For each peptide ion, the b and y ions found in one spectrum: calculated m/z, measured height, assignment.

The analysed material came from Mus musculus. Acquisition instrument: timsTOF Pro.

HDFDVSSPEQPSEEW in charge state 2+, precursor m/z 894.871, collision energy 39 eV
{515.1885, 73} b4
{614.2569, 61} b5
{647.2672, 52} y5
{701.2889, 61} b6
{775.3257, 23} y6
{788.3210, 100} b7
{885.3737, 26} b8
{904.3683, 68} y7
{1001.4211, 51} y8
{1014.4163, 18} b9
{1088.4531, 48} y9

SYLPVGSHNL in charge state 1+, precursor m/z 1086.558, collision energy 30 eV
{527.2573, 89} y5
{704.3614, 89} b7
{723.3784, 88} y7
{836.4625, 100} y8
{841.4203, 81} b8
{955.4632, 44} b9

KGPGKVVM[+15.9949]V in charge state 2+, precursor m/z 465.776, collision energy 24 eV
{364.1901, 34} y3
{463.2585, 58} y4
{468.2929, 29} b5
{567.3613, 25} b6
{648.3749, 26} y6
{666.4297, 31} b7
{745.4277, 43} y7
{802.4492, 100} y8
{813.4651, 19} b8

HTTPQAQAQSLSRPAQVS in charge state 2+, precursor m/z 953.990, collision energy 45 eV
{340.1616, 71} b3
{501.2668, 93} y5
{565.2729, 71} b5
{636.3100, 73} b6
{835.4057, 75} b8
{857.4839, 100} y8
{944.5160, 60} y9
{963.4643, 18} b9
{1072.5746, 96} y10

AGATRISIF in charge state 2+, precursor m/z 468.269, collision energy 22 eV
{457.2518, 35} b5
{479.2864, 39} y4
{570.3358, 33} b6
{635.3875, 9} y5
{657.3679, 58} b7
{736.4352, 24} y6
{770.4519, 100} b8
{807.4723, 58} y7
{864.4938, 27} y8

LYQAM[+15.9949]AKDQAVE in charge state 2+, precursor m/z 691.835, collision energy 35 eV
{405.2133, 70} b3
{476.2504, 73} b4
{623.2858, 58} b5
{689.3464, 24} y6
{694.3229, 55} b6
{760.3835, 100} y7
{822.4178, 46} b7
{907.4189, 39} y8
{937.4448, 66} b8
{978.4561, 91} y9
{1065.5034, 42} b9

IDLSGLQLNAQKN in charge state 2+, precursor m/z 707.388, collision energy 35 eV
{342.2024, 72} b3
{389.2143, 71} y3
{429.2344, 85} b4
{460.2514, 100} y4
{486.2558, 32} b5
{574.2944, 70} y5
{599.3399, 32} b6
{687.3784, 91} y6
{727.3985, 61} b7
{815.4370, 90} y7
{840.4825, 11} b8
{928.5211, 55} y8
{954.5255, 82} b9
{985.5425, 59} y9
{1025.5626, 51} b10
{1072.5746, 79} y10

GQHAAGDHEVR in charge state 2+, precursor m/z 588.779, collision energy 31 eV
{323.1462, 51} b3
{394.1833, 39} b4
{403.2299, 24} y3
{465.2205, 22} b5
{540.2889, 61} y4
{637.2689, 24} b7
{655.3158, 17} y5
{712.3373, 61} y6
{774.3278, 25} b8
{783.3744, 100} y7
{854.4115, 38} y8
{903.3704, 10} b9
{991.4704, 21} y9

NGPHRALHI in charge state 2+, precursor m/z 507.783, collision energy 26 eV
{382.2449, 44} y3
{406.1833, 35} b4
{562.2845, 37} b5
{609.3831, 30} y5
{633.3216, 37} b6
{746.4056, 100} b7
{746.4420, 45} y6
{843.4948, 46} y7
{883.4645, 36} b8
{900.5162, 40} y8